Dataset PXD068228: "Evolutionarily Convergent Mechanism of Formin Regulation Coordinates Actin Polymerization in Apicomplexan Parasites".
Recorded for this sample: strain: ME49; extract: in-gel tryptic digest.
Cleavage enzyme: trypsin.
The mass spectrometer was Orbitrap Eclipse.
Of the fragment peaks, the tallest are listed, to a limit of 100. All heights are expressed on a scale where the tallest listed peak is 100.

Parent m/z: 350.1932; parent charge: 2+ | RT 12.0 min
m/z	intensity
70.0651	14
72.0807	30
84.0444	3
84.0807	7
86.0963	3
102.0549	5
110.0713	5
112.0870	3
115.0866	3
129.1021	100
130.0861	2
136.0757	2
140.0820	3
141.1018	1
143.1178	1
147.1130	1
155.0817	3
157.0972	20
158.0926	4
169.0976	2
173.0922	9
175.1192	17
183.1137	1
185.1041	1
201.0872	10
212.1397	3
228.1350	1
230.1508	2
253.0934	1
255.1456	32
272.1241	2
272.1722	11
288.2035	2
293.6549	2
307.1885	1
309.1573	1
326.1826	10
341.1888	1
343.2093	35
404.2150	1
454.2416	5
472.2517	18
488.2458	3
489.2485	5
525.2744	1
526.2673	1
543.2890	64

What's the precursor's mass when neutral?
698.372 Da, found by subtracting 1.00728 from the m/z and multiplying the difference by 2.

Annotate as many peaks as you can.
175.12 y1
272.17 y2
343.21 y3
472.25 y4
543.29 y5
157.10 b2
228.14 b3
158.09 y1-17
255.15 y2-17
326.18 y3-17
454.24 y4-18
526.27 y5-17
129.10 a2
341.19 precursor-18^2+
141.10 AP-28 internal
169.10 AP internal
173.09 AE-28 internal
201.09 AE internal
272.12 AEA internal
70.07 Imm-P
72.08 Imm-V
84.04 Imm-E-18
102.05 Imm-E
112.09 Imm-R-17

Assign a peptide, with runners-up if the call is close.
GVAEAPR
Estimated confidence: secure
Runners-up: -

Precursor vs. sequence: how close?
Computed m/z 350.1928, giving +1.0 ppm error.

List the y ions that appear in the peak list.
y1, y2, y3, y4 and y5.

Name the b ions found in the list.
b2 and b3.